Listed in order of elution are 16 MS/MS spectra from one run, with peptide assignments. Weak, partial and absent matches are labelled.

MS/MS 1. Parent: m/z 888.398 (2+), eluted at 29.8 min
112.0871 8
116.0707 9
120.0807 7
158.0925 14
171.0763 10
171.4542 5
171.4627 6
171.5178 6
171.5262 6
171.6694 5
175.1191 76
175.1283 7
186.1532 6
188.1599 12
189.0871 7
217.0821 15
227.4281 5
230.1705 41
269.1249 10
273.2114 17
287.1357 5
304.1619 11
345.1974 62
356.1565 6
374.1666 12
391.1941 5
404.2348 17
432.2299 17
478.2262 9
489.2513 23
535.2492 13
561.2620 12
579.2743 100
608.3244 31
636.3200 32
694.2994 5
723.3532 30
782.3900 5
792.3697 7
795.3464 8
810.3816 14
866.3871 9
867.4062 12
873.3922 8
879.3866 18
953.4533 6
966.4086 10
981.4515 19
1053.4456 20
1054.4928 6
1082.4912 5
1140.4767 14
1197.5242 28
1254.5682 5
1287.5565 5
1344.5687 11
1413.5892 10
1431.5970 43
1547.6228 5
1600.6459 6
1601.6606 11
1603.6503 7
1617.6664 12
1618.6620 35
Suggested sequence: [+229.1629]-DSGFSSGNTDTSSER (prob. 99%)
Chemical formula: C67[13C]4H111N20[15N]O32
Peak identities: imm(R-NH3) at 112.0871; imm(F) at 120.0807; y1-NH3 at 158.0925; int(TS-H2O) at 171.0763; y1 at 175.1191; int(TS) at 189.0871; int(TD) at 217.0821; tag ion at 230.1705; y2-NH3 at 287.1357; y2 at 304.1619; b1 at 345.1974; y3-NH3 at 374.1666; y3 at 391.1941; a2 at 404.2348; b2 at 432.2299; y4 at 478.2262; b3 at 489.2513; y5-H2O at 561.2620; y5 at 579.2743; a4 at 608.3244; b4 at 636.3200; y6 at 694.2994; b5 at 723.3532; a6 at 782.3900; b6-H2O at 792.3697; y7 at 795.3464; b6 at 810.3816; b7 at 867.4062; p-H2O 2+ at 879.3866; a8 at 953.4533; y9 at 966.4086; b8 at 981.4515; y10 at 1053.4456; b9 at 1082.4912; y11 at 1140.4767; b10 at 1197.5242; y12 at 1287.5565; y13 at 1344.5687; y14-H2O at 1413.5892; y14 at 1431.5970

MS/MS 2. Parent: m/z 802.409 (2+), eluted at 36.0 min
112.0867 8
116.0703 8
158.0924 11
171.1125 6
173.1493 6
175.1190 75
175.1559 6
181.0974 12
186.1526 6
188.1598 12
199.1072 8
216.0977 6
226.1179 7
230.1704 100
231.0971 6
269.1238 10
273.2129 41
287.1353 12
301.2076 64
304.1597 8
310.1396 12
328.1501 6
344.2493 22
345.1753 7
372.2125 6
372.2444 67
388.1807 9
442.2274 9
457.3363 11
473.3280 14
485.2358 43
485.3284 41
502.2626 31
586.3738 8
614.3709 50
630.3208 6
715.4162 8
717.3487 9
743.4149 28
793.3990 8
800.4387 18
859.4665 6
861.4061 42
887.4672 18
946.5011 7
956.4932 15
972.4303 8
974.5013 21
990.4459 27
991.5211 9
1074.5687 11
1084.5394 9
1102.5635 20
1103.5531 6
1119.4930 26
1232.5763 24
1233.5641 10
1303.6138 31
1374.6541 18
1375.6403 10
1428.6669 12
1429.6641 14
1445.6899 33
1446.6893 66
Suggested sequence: [+229.1629]-AALEEGSSQPTER (prob. 99%)
Chemical formula: C63[13C]4H111N18[15N]O26
Peak identities: imm(R-NH3) at 112.0867; y1-NH3 at 158.0924; int(PT-CO) at 171.1125; y1 at 175.1190; int(PT-H2O) at 181.0974; int(PT) at 199.1072; int(SQ) at 216.0977; int(QP) at 226.1179; tag ion at 230.1704; int(TE) at 231.0971; a1 at 273.2129; y2-NH3 at 287.1353; b1 at 301.2076; y2 at 304.1597; int(PTE-H2O) at 310.1396; int(PTE) at 328.1501; a2 at 344.2493; b2 at 372.2444; y3-NH3 at 388.1807; a3 at 457.3363; y4-NH3 at 485.2358; b3 at 485.3284; y4 at 502.2626; a4 at 586.3738; b4 at 614.3709; y5 at 630.3208; a5 at 715.4162; y6 at 717.3487; b5 at 743.4149; p-H2O 2+ at 793.3990; b6 at 800.4387; a7 at 859.4665; y8 at 861.4061; b7 at 887.4672; a8 at 946.5011; b8-H2O at 956.4932; y9-H2O at 972.4303; b8 at 974.5013; y9 at 990.4459; a9 at 1074.5687; b9-H2O at 1084.5394; b9 at 1102.5635; y10 at 1119.4930; y11 at 1232.5763; y12 at 1303.6138

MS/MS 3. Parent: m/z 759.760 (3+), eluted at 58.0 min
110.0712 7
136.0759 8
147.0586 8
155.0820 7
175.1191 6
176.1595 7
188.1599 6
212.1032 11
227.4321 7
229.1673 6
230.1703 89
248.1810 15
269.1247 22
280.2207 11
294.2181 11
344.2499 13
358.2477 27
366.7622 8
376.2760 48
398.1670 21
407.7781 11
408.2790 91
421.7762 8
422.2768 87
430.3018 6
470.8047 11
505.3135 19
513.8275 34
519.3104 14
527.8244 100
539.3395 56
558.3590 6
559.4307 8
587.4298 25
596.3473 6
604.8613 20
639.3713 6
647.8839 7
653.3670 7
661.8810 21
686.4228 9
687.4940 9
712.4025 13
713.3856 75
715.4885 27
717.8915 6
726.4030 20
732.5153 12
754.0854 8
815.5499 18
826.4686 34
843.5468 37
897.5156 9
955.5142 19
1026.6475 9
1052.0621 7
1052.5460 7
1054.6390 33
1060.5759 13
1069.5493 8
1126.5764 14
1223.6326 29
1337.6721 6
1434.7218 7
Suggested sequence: [+229.1629]-K[+229.1629]QQPNPGNELC[+71.0371]YK[+229.1629] (prob. 90%)
Peak identities: imm(Y) at 136.0759; int(PG) at 155.0820; int(PN) at 212.1032; tag ion at 230.1703; int(NPG) at 269.1247; b1 2+ at 294.2181; b2 2+ at 358.2477; y1 at 376.2760; int(PGNE) at 398.1670; b3 2+ at 422.2768; b4 2+ at 470.8047; b5-NH3 2+ at 519.3104; b5 2+ at 527.8244; y2 at 539.3395; a1 at 559.4307; b1 at 587.4298; b7-NH3 2+ at 596.3473; b7 2+ at 604.8613; b8-NH3 2+ at 653.3670; b8 2+ at 661.8810; a2 at 687.4940; y3 at 713.3856; b2 at 715.4885; b9-NH3 2+ at 717.8915; b9 2+ at 726.4030; p-NH3 3+ at 754.0854; a3 at 815.5499; y4 at 826.4686; b3 at 843.5468; y5 at 955.5142; a5 at 1026.6475; b5 at 1054.6390; y6 at 1069.5493; y7 at 1126.5764; y8 at 1223.6326; y9 at 1337.6721; y10 at 1434.7218

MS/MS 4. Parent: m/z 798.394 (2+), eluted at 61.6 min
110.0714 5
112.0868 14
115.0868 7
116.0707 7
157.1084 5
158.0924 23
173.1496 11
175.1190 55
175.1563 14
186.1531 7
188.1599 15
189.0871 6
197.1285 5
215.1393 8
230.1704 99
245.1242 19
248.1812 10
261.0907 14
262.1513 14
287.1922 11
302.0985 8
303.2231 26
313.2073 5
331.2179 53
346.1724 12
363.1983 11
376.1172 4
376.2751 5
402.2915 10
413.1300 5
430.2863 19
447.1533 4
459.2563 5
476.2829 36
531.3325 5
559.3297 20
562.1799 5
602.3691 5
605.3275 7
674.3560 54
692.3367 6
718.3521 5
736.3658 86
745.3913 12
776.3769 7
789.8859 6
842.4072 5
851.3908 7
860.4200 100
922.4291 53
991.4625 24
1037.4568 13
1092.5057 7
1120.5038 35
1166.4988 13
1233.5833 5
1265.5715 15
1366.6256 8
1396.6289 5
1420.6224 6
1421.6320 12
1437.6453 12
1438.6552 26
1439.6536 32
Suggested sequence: [+229.1629]-TVEDADMELTSR (prob. 99%)
Chemical formula: C62[13C]4H111N16[15N]O26S
Peak identities: imm(R-NH3) at 112.0868; y1-H2O at 157.1084; y1-NH3 at 158.0924; y1 at 175.1190; int(TS) at 189.0871; int(LT-H2O) at 197.1285; int(LT) at 215.1393; tag ion at 230.1704; y2-NH3 at 245.1242; int(ME) at 261.0907; y2 at 262.1513; int(DAD) at 302.0985; a1 at 303.2231; b1 at 331.2179; y3-NH3 at 346.1724; y3 at 363.1983; int(DME) at 376.1172; a2 at 402.2915; b2 at 430.2863; int(ADME) at 447.1533; y4-NH3 at 459.2563; y4 at 476.2829; a3 at 531.3325; b3 at 559.3297; y5 at 605.3275; b4 at 674.3560; y6-H2O at 718.3521; y6 at 736.3658; b5 at 745.3913; p-NH3 2+ at 789.8859; b6-H2O at 842.4072; y7 at 851.3908; b6 at 860.4200; y8 at 922.4291; b7 at 991.4625; y9 at 1037.4568; a8 at 1092.5057; b8 at 1120.5038; y10 at 1166.4988; b9 at 1233.5833; y11 at 1265.5715

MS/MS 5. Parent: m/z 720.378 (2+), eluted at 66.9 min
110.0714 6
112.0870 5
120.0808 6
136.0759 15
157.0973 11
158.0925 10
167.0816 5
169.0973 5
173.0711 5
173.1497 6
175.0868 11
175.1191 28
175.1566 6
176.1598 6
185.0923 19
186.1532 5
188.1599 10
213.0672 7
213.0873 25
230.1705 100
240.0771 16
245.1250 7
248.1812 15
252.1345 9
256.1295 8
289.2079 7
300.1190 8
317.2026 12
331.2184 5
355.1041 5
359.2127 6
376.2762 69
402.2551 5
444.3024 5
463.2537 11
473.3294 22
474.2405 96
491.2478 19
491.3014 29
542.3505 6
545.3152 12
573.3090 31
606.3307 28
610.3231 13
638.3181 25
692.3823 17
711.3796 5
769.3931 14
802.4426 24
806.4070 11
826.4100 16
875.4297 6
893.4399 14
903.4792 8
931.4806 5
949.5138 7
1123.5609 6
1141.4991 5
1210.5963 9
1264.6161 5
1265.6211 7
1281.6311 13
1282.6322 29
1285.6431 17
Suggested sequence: [+229.1629]-SC[+71.0371]FPASLTASR (prob. 90%)
Peak identities: imm(R-NH3) at 112.0870; imm(F) at 120.0808; y1-NH3 at 158.0925; y1 at 175.1191; tag ion at 230.1705; y2-NH3 at 245.1250; int(PAS) at 256.1295; a1 at 289.2079; b1 at 317.2026; a2 at 463.2537; b2 at 491.2478; a3 at 610.3231; b3 at 638.3181; p-H2O 2+ at 711.3796; y8 at 802.4426; b5 at 806.4070; b6-H2O at 875.4297; b6 at 893.4399; y9 at 949.5138; y10 at 1123.5609

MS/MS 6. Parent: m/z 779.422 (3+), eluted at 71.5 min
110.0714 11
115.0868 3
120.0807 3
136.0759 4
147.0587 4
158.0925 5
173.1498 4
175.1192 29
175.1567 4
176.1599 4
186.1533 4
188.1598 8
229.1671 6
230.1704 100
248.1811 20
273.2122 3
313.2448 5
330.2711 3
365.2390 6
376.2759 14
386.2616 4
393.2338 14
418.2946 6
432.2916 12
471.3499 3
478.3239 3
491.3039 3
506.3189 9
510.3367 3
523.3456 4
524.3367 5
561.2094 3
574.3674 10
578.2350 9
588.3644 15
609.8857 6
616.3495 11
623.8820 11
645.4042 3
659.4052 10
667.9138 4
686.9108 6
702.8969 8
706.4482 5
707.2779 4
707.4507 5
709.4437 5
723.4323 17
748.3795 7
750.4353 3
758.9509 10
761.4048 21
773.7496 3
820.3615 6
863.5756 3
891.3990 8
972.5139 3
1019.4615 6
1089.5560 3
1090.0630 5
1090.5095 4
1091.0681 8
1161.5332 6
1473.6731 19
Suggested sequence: [+229.1629]-YLK[+229.1629]PSQAAQAIENC[+71.0371]DR (prob. 90%)
Peak identities: imm(Y) at 136.0759; y1-NH3 at 158.0925; y1 at 175.1192; tag ion at 230.1704; a1 at 365.2390; b1 at 393.2338; b3 2+ at 432.2916; int(LK[+229.1629]) at 471.3499; a2 at 478.3239; b2 at 506.3189; b5 2+ at 524.3367; y4-NH3 at 561.2094; y4 at 578.2350; b6 2+ at 588.3644; b7 2+ at 623.8820; b8 2+ at 659.4052; y5 at 707.2779; b9 2+ at 723.4323; b10-NH3 2+ at 750.4353; b10 2+ at 758.9509; p-NH3 3+ at 773.7496; y6 at 820.3615; b3 at 863.5756; y7 at 891.3990; y15 2+ at 972.5139; y8 at 1019.4615; y10 at 1161.5332; y13 at 1473.6731

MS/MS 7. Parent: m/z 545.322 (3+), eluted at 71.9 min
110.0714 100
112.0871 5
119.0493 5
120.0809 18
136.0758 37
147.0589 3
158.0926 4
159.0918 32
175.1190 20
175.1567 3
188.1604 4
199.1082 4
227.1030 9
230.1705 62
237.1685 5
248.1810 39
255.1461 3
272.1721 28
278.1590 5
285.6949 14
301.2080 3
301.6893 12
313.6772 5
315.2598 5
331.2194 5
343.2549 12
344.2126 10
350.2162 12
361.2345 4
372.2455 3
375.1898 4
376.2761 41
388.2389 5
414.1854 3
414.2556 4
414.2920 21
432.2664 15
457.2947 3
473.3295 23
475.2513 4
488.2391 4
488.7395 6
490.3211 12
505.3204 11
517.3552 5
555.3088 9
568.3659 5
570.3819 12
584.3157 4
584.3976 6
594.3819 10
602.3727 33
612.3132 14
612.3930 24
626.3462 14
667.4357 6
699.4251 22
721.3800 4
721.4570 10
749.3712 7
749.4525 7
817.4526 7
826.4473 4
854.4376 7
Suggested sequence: [+229.1629]-NPNAPMLPPPK[+229.1629] (prob. 98%)
Chemical formula: C69[13C]8H126N16[15N]2O18S
Peak identities: tag ion at 230.1705; y2 2+ at 237.1685; y3 2+ at 285.6949; b1 at 344.2126; y1 at 376.2761; y2 at 473.3295; b3 at 555.3088; y3 at 570.3819; b4 at 626.3462; y4 at 667.4357; a6 at 826.4473; b6 at 854.4376
Likely interfering peptide: [+229.1629]-LAPTHWPPEK[+229.1629] [z=3] - b2 at 414.2920; y2 at 505.3204; y3 at 602.3727; b4 at 612.3930; y4 at 699.4251; b5 at 749.4525

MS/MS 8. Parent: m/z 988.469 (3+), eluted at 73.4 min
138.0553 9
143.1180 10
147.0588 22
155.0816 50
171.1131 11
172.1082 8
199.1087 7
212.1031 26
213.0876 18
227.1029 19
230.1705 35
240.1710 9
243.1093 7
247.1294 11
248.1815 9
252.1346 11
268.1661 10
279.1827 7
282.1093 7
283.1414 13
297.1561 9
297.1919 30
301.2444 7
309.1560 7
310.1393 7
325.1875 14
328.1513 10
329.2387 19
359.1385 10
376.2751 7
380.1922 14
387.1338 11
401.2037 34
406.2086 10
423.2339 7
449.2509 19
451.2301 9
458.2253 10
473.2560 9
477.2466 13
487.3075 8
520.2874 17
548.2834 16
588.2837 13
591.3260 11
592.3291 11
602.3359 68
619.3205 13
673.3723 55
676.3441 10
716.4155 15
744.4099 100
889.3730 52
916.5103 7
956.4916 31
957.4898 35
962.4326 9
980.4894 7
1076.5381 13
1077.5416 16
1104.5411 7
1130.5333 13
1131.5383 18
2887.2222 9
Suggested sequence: [+229.1629]-VSADAAPDC[+71.0371]PETSNQTPPGPGAAAGPGID (prob. 90%)
Peak identities: int(GPG) at 212.1031; tag ion at 230.1705; y2 at 247.1294; int(PPG) at 252.1346; int(PGI) at 268.1661; int(GPGA) at 283.1414; int(PGAA) at 297.1561; a1 at 301.2444; int(PGPG) at 309.1560; int(PET-H2O) at 310.1393; int(GPGI) at 325.1875; int(PET) at 328.1513; b1 at 329.2387; int(PGPGA) at 380.1922; int(PDC[+71.0371]) at 387.1338; y4 at 401.2037; int(PPGPG) at 406.2086; int(PGPGAA) at 451.2301; y5 at 458.2253; int(PPGPGA) at 477.2466; b3 at 487.3075; b4 at 602.3359; b5 at 673.3723; a6 at 716.4155; b6 at 744.4099; b8 at 956.4916; b8 iso1 at 957.4898; y13 at 1076.5381; y13 iso1 at 1077.5416; b9 at 1130.5333; b9 iso1 at 1131.5383

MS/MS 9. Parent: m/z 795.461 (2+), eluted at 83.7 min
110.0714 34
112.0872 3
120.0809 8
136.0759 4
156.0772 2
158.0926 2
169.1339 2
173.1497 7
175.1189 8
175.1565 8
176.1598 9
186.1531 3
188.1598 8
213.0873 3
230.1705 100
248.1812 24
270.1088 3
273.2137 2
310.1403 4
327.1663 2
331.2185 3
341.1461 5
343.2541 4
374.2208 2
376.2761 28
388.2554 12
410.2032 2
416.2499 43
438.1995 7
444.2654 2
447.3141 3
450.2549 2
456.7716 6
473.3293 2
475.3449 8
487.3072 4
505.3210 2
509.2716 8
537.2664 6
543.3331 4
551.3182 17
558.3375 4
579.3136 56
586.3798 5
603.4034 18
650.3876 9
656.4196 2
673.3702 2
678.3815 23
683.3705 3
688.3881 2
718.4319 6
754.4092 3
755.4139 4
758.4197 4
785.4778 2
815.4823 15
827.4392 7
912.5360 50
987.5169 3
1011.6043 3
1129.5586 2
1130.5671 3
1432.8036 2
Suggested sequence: [+229.1629]-WYVPPDQVK[+229.1629] (prob. 99%)
Chemical formula: C71[13C]8H118N14[15N]2O18
Peak identities: imm(Y) at 136.0759; int(PD) at 213.0873; tag ion at 230.1705; int(PPD) at 310.1403; int(PDQ) at 341.1461; y1 at 376.2761; a1 at 388.2554; b1 at 416.2499; int(PPDQ) at 438.1995; y6 2+ at 456.7716; y2 at 475.3449; int(PPDQV) at 537.2664; a2 at 551.3182; b2 at 579.3136; y3-NH3 at 586.3798; y3 at 603.4034; a3 at 650.3876; b3 at 678.3815; y4 at 718.4319; y5 at 815.4823; y6 at 912.5360; b6 at 987.5169; y7 at 1011.6043

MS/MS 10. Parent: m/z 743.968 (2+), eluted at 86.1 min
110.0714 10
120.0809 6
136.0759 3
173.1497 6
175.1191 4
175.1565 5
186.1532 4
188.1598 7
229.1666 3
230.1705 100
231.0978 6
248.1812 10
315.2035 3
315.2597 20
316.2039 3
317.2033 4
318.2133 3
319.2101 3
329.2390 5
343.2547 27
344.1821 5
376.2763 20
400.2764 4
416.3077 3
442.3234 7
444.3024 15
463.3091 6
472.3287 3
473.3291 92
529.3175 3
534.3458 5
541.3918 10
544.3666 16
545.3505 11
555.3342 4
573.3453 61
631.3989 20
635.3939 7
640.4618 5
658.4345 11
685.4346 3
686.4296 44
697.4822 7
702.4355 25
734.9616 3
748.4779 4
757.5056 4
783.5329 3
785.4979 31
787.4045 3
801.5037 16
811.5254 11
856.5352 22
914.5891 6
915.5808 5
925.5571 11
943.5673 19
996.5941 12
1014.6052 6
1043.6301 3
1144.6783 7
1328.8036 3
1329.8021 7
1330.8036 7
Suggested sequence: [+229.1629]-LTEIVASAPK[+229.1629] (prob. 99%)
Chemical formula: C62[13C]8H121N13[15N]2O19
Peak identities: tag ion at 230.1705; int(TE) at 231.0978; a1 at 315.2597; b1 at 343.2547; int(TEI) at 344.1821; y1 at 376.2763; a2 at 416.3077; b2 at 444.3024; y2 at 473.3291; y3 at 544.3666; a3 at 545.3505; b3-H2O at 555.3342; b3 at 573.3453; y4 at 631.3989; a4 at 658.4345; b4 at 686.4296; y5 at 702.4355; p-H2O 2+ at 734.9616; a5 at 757.5056; b5 at 785.4979; y6 at 801.5037; b6 at 856.5352; y7 at 914.5891; b7-H2O at 925.5571; b7 at 943.5673; b8-H2O at 996.5941; b8 at 1014.6052; y8 at 1043.6301; y9 at 1144.6783

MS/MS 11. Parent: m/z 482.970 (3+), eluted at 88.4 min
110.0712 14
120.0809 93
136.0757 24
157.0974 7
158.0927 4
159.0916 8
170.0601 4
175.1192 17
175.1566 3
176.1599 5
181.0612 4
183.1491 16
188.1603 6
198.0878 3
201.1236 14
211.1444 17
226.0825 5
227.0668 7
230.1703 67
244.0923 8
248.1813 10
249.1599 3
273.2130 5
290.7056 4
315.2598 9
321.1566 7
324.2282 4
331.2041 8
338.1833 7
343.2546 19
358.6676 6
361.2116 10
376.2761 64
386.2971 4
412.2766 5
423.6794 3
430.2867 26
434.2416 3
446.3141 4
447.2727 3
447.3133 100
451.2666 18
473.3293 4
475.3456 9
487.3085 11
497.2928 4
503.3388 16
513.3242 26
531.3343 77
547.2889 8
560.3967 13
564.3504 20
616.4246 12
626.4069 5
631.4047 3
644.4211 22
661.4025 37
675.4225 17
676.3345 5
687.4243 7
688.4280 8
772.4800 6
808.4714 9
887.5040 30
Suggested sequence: [+229.1629]-LSTLQDIAK[+229.1629] (prob. 99%)
Chemical formula: C59[13C]8H117N13[15N]2O19
Peak identities: tag ion at 230.1703; int(QD) at 244.0923; a1 at 315.2598; b1 at 343.2546; y1 at 376.2761; b2-H2O at 412.2766; b2 at 430.2867; y2 at 447.3133; a3 at 503.3388; b3-H2O at 513.3242; b3 at 531.3343; y3 at 560.3967; a4 at 616.4246; b4-H2O at 626.4069; b4 at 644.4211; y4 at 675.4225; b5 at 772.4800; b6 at 887.5040

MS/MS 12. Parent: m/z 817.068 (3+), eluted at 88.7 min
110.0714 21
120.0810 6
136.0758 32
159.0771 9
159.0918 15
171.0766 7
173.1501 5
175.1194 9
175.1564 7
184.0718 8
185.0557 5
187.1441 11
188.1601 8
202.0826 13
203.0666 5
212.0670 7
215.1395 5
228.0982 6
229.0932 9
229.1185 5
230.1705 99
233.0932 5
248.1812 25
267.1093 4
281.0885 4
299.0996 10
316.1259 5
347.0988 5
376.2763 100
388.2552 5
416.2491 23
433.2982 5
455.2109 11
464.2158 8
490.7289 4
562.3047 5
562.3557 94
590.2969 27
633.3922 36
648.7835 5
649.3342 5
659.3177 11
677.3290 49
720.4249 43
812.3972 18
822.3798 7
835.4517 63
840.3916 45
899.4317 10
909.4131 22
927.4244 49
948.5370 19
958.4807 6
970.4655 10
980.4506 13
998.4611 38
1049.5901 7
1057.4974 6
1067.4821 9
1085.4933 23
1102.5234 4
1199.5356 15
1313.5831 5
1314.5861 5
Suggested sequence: [+229.1629]-WC[+71.0371]SYSASNNSTIDSAWK[+229.1629] (prob. 90%)
Peak identities: imm(Y) at 136.0758; int(SA) at 159.0771; imm(W) at 159.0918; int(SN-H2O) at 184.0718; int(DS-H2O) at 185.0557; int(TI-CO) at 187.1441; int(SN) at 202.0826; int(DS) at 203.0666; int(TI) at 215.1395; int(NN) at 229.0932; int(ID) at 229.1185; tag ion at 230.1705; int(SNN) at 316.1259; y1 at 376.2763; a1 at 388.2552; b1 at 416.2491; a2 at 562.3047; y2 at 562.3557; b2 at 590.2969; y3 at 633.3922; a3 at 649.3342; b3-H2O at 659.3177; b3 at 677.3290; y4 at 720.4249; a4 at 812.3972; b4-H2O at 822.3798; y5 at 835.4517; b4 at 840.3916; a5 at 899.4317; b5-H2O at 909.4131; b5 at 927.4244; y6 at 948.5370; a6 at 970.4655; b6-H2O at 980.4506; b6 at 998.4611; y7 at 1049.5901; a7 at 1057.4974; b7-H2O at 1067.4821; b7 at 1085.4933; b8 at 1199.5356; b9 at 1313.5831; b9 iso1 at 1314.5861

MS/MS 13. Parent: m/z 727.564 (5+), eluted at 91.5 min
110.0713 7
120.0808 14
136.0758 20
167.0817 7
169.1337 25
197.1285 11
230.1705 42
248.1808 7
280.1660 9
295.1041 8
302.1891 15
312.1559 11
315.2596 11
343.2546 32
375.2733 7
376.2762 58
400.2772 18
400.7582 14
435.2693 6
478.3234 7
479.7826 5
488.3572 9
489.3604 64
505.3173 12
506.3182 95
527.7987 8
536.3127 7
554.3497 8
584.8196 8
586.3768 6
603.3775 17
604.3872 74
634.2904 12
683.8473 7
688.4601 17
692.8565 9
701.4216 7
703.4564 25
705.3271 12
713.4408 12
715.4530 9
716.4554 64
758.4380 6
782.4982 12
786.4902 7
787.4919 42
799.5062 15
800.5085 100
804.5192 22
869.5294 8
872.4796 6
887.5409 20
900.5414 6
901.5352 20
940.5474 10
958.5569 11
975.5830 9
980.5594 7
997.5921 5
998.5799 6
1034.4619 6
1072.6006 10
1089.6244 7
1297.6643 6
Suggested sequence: [+229.1629]-GIPGFGNTGNISGAPVTYPSAGAQGVNNTASGNNSR (prob. 60%)
Peak identities: imm(F) at 120.0808; imm(Y) at 136.0758; tag ion at 230.1705; b2 at 400.2772; b4 at 554.3497; y6 at 634.2904; b5 at 701.4216; y7 at 705.3271; b6 at 758.4380; b7 at 872.4796; y10 at 1034.4619

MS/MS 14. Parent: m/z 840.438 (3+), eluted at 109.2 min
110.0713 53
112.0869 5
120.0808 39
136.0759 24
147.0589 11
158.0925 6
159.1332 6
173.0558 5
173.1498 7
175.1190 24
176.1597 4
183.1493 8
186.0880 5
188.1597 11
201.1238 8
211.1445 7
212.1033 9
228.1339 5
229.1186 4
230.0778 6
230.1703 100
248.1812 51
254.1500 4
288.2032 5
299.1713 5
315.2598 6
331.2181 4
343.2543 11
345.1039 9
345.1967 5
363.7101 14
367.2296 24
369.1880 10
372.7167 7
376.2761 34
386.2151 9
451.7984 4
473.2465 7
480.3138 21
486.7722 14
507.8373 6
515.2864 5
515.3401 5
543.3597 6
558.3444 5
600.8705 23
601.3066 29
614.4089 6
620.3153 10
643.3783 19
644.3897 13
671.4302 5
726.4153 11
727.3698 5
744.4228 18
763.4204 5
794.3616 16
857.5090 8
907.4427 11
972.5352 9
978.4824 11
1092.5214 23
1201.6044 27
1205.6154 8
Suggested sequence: [+229.1629]-HLYTLDGGDIINALC[+71.0371]FSPNR (prob. 90%)
Peak identities: imm(H) at 110.0713; imm(R-NH3) at 112.0869; imm(F) at 120.0808; imm(Y) at 136.0759; y1-NH3 at 158.0925; int(DG) at 173.0558; y1 at 175.1190; int(NA) at 186.0880; int(LD-CO) at 201.1238; int(PN) at 212.1033; int(IN) at 228.1339; int(LD) at 229.1186; int(DGG) at 230.0778; tag ion at 230.1703; int(INA) at 299.1713; int(DGGD) at 345.1039; b4-H2O 2+ at 363.7101; b1 at 367.2296; y3-NH3 at 369.1880; b4 2+ at 372.7167; y3 at 386.2151; y4 at 473.2465; b2 at 480.3138; b6 2+ at 486.7722; b7 2+ at 515.2864; b9 2+ at 601.3066; y5 at 620.3153; b3 at 643.3783; b4-H2O at 726.4153; b4 at 744.4228; y6 at 794.3616; b5 at 857.5090; y7 at 907.4427; b6 at 972.5352; y8 at 978.4824; y9 at 1092.5214; b9 at 1201.6044; y10 at 1205.6154

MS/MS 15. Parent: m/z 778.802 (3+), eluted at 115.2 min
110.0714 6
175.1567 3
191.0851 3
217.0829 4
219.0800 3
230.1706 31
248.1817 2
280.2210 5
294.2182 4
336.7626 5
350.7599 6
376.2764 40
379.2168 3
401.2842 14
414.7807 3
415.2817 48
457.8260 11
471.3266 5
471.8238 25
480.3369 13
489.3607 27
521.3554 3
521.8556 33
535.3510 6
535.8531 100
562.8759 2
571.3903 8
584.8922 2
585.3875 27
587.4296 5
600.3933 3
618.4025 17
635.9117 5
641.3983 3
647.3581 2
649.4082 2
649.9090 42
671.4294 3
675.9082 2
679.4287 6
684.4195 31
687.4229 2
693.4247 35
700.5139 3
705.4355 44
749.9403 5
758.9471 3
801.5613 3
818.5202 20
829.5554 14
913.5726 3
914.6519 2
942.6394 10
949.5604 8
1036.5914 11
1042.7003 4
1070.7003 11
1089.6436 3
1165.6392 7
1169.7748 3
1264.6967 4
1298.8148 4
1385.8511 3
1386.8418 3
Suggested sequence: [+229.1629]-K[+229.1629]LELQVESMLSEIK[+229.1629] (prob. 99%)
Chemical formula: C96[13C]12H187N20[15N]3O30S
Peak identities: int(SM-CO) at 191.0851; int(ES) at 217.0829; int(SM) at 219.0800; tag ion at 230.1706; b1 2+ at 294.2182; b2 2+ at 350.7599; y1 at 376.2764; b3 2+ at 415.2817; b4 2+ at 471.8238; y2 at 489.3607; b5 2+ at 535.8531; b6 2+ at 585.3875; b1 at 587.4296; y3-H2O at 600.3933; y3 at 618.4025; b7-NH3 2+ at 641.3983; b7 2+ at 649.9090; b8-H2O 2+ at 684.4195; y4-H2O at 687.4229; b8 2+ at 693.4247; b2 at 700.5139; y4 at 705.4355; b9-H2O 2+ at 749.9403; b9 2+ at 758.9471; a3 at 801.5613; y5 at 818.5202; b3 at 829.5554; a4 at 914.6519; b4 at 942.6394; y6 at 949.5604; y7 at 1036.5914; a5 at 1042.7003; b5 at 1070.7003; y8 at 1165.6392; b6 at 1169.7748; y9 at 1264.6967; b7 at 1298.8148; b8 at 1385.8511

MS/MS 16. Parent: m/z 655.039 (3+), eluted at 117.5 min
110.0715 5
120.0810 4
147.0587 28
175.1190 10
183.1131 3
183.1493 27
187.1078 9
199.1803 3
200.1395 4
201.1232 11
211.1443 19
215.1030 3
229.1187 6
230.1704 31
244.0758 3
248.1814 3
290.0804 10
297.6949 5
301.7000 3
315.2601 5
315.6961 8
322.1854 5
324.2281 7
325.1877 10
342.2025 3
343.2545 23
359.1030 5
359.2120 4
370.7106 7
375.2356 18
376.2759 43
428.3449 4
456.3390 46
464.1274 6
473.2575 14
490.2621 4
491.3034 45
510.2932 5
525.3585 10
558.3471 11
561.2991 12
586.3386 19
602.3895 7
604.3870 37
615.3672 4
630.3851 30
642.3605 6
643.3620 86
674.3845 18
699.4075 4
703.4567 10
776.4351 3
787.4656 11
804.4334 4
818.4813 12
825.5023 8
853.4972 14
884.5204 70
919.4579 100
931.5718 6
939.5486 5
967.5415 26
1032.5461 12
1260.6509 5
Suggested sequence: [+229.1629]-LIC[+71.0371]C[+71.0371]DILDVLDK[+229.1629] (prob. 90%)
Peak identities: tag ion at 230.1704; a1 at 315.2601; int(DIL) at 342.2025; b1 at 343.2545; y1 at 376.2759; a2 at 428.3449; b2 at 456.3390; int(C[+71.0371]C[+71.0371]D) at 464.1274; y2 at 491.3034; a3 at 602.3895; y3 at 604.3870; b3 at 630.3851; y4 at 703.4567; a4 at 776.4351; b4 at 804.4334; y5 at 818.4813; b5 at 919.4579; y6 at 931.5718; b6 at 1032.5461; b8 at 1260.6509
Likely interfering peptide: [+229.1629]-EGGLGPLNIPLLADVTR [z=3] - y1 at 175.1190; y3 at 375.2356; b3 at 473.2575; y4 at 490.2621; y5 at 561.2991; b4 at 586.3386; b5 at 643.3620; y6 at 674.3845; y7 at 787.4656; b7 at 853.4972; y8 at 884.5204; b8 at 967.5415

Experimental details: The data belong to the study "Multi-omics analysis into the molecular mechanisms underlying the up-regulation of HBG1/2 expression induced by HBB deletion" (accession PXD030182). Sample: Homo sapiens. Enzyme used for proteolysis: trypsin. These are HCD spectra acquired on LTQ Orbitrap.